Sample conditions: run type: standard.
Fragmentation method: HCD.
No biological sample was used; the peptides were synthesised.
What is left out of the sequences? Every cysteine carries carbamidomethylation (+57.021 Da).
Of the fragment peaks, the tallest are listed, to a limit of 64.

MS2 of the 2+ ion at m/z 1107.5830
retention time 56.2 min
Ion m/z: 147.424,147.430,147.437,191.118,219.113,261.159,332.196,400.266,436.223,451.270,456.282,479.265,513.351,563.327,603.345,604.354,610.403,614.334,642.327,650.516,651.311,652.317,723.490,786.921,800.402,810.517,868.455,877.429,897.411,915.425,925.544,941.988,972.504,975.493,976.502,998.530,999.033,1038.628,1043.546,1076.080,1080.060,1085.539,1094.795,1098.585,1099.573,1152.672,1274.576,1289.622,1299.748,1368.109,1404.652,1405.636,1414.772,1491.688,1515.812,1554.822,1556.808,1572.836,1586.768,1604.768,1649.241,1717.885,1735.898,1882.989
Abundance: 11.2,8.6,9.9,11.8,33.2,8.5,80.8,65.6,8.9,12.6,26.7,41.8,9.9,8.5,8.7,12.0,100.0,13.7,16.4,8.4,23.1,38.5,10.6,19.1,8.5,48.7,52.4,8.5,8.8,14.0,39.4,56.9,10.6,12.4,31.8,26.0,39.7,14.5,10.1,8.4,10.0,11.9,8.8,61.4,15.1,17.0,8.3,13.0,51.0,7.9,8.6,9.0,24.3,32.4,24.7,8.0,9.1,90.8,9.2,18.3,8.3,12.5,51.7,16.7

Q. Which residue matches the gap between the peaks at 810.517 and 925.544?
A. The difference is 115.027, which corresponds to aspartate (D), residue mass 115.027.

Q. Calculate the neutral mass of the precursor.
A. The value is 2213.151 Da, the product of (m/z − 1.00728) and 2.

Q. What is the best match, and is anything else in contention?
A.
* AFLFYGTDFNIDSLPLPRK (confident, 99%)

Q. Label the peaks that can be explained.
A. 191.118 = a2 | 219.113 = b2 | 261.159 = FL internal | 332.196 = b3 | 400.266 = y3 | 451.270 = a4 | 479.265 = b4 | 513.351 = y4 | 610.403 = y5 | 614.334 = a5 | 642.327 = b5 | 723.490 = y6 | 786.921 = y14++ | 800.402 = b7 | 810.517 = y7 | 868.455 = y15++ | 897.411 = b8-H2O | 915.425 = b8 | 925.544 = y8 | 941.988 = y16++ | 998.530 = y17++ | 999.033 = y17++ isotope | 1038.628 = y9 | 1098.585 = prec-H2O++ | 1152.672 = y10 | 1289.622 = b11 | 1299.748 = y11 | 1404.652 = b12 | 1414.772 = y12 | 1491.688 = b13 | 1515.812 = y13 | 1554.822 = y14-H2O | 1572.836 = y14 | 1586.768 = b14-H2O | 1604.768 = b14 | 1717.885 = y15-H2O | 1735.898 = y15

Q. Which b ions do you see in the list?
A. b2, b3, b4, b5, b7, b8, b11, b12, b13 and b14.

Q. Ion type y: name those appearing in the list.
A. y3, y4, y5, y6, y7, y8, y9, y10, y11, y12, y13, y14, y15, y16 and y17.

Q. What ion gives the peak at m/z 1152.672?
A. At m/z 1152.672: y10, corresponding to the last 10 residues (NIDSLPLPRK), charge 1+.

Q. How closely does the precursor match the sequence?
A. The theoretical value, m/z 1107.5833, yields a relative error of -0.3 ppm.